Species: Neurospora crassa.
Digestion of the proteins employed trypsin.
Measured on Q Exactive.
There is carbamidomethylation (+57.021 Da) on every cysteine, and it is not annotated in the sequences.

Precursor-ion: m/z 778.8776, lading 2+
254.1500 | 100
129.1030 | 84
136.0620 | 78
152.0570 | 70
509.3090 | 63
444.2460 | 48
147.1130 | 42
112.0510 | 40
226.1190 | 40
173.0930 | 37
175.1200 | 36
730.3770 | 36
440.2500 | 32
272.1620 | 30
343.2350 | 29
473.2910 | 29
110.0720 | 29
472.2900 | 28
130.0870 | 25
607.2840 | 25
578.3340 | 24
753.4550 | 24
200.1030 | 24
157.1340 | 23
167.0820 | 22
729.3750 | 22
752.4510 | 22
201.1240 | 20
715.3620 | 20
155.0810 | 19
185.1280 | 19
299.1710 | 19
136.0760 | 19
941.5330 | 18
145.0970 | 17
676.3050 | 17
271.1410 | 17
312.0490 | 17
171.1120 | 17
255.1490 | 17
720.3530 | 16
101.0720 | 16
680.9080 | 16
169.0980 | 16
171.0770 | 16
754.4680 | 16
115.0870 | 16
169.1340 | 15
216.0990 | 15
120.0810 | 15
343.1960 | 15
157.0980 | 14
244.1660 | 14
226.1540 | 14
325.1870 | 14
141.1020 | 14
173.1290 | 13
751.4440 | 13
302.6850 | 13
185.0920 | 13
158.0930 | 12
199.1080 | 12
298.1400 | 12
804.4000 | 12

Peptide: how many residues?
Peptide length = 14 residues.

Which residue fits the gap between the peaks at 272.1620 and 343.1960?
Peak-to-peak difference 71.0340; matches alanine (A), residue mass 71.0371.

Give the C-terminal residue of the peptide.
K (lysine).

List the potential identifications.
- ATVAQALKS[Phospho]PS[Phospho]PVK | 99%

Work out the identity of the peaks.
b3-18	254.1500
y1-18	129.1030
y5-98	509.3090
y1	147.1130
b2	173.0930
b3	272.1620
y3	343.2350
y1-17	130.0870
y5	607.2840
b2-18	155.0810
VAQ internal	299.1710
a2	145.0970
y6-98	676.3050
AQA internal	271.1410
immonium Q	101.0720
b4	343.1960
a3	244.1660
b4-18	325.1870
y7-98	804.4000

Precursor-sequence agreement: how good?
The error is -0.4 ppm relative to the theoretical m/z of 778.8779.

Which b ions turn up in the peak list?
b2, b3 and b4.

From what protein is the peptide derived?
Erythromycin esterase (NCU00222, U9W362), residues 500 to 513.

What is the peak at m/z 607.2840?
That peak, m/z 607.2840, is y5: the last 5 residues (PSPVK), charge 1+.